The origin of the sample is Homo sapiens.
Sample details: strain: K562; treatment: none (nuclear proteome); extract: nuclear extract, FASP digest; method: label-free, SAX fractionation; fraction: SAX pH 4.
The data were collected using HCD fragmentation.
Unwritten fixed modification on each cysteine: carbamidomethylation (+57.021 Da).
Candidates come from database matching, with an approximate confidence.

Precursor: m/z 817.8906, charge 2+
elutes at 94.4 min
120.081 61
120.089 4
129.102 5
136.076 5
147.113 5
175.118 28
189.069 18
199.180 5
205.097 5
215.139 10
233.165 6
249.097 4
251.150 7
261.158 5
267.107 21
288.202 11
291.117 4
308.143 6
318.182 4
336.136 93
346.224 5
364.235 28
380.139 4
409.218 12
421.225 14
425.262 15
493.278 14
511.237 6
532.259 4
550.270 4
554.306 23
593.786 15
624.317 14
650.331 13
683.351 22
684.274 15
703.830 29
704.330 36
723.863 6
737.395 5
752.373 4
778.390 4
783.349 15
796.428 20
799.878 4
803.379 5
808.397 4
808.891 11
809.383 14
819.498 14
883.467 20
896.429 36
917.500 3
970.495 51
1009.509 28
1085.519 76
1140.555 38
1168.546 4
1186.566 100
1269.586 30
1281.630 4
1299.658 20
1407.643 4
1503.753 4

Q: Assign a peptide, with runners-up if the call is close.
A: MGFLTDSSLEEHIR, probability 0.90

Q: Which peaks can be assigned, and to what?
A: 1186.566 -> y10, 336.136 -> b3, 1085.519 -> y9, 120.081 -> F immonium, 970.495 -> y8, 175.118 -> y1, 554.306 -> y4, 683.351 -> y5, 267.107 -> internal EH, 883.467 -> y7, 1299.658 -> y11, 796.428 -> y6, 189.069 -> b2, 593.786 -> y10 2+, 425.262 -> y3, 809.383 -> parent-NH3 2+, 650.331 -> y11 2+, 808.891 -> parent-H2O 2+, 288.202 -> y2, 215.139 -> internal LT, 251.150 -> internal HI, 308.143 -> a3, 723.863 -> y12 2+, 233.165 -> internal FL-CO, 261.158 -> internal FL, 205.097 -> internal GF, 1503.753 -> y13, 1281.630 -> y11-H2O, 1168.546 -> y10-H2O, 752.373 -> y13 2+, 318.182 -> internal GFL, 249.097 -> internal EH-H2O, 550.270 -> b5, 532.259 -> b5-H2O
Further peaks fit a co-eluting peptide: LLHEMILVCDAYR (2+), giving 364.235 -> b3, 409.218 -> y3, 493.278 -> b4, 624.317 -> b5, 684.274 -> y5, 783.349 -> y6, 896.429 -> y7, 1009.509 -> y8, 1140.555 -> y9